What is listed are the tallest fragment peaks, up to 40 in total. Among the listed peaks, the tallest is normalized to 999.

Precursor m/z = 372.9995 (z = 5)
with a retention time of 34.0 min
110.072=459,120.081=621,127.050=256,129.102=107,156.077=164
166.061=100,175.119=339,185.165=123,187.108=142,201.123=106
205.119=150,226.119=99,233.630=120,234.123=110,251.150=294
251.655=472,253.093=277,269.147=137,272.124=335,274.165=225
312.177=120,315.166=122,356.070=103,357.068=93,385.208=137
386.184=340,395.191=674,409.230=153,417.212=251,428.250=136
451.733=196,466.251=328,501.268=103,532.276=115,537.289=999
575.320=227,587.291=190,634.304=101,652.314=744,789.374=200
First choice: AKDLFIGDVIHN(+0.98)AGPHR - 99%
Modifications: deamidation on N12
Molecular formula: C83H129N25O24
Calculated monoisotopic mass: 1859.9642 Da
Intensity explained: 72%
Taxon: Homo sapiens
Precursor neutral mass: 1859.961 Da
Peak labels:
110.072=459 [immonium H],120.081=621 [immonium F],127.050=256 [?],129.102=107 [?],156.077=164 [?]
166.061=100 [?],175.119=339 [y1],185.165=123 [?],187.108=142 [?],201.123=106 [?]
205.119=150 [y3^2+],226.119=99 [AGP internal],233.630=120 [y4^2+],234.123=110 [?],251.150=294 [IH internal]
251.655=472 [?],253.093=277 [HN(+0.98) internal],269.147=137 [y5^2+],272.124=335 [GDV internal],274.165=225 [?]
312.177=120 [y2],315.166=122 [b3],356.070=103 [?],357.068=93 [?],385.208=137 [IGDV internal]
386.184=340 [?],395.191=674 [y7^2+],409.230=153 [y3],417.212=251 [?],428.250=136 [b4]
451.733=196 [y8^2+],466.251=328 [y4],501.268=103 [y9^2+],532.276=115 [?],537.289=999 [y5]
575.320=227 [b5],587.291=190 [y11^2+],634.304=101 [?],652.314=744 [y6],789.374=200 [y7]

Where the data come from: The sample analysed here came from Homo sapiens. The protein sample was treated with trypsin for digestion. Dissociation method: HCD.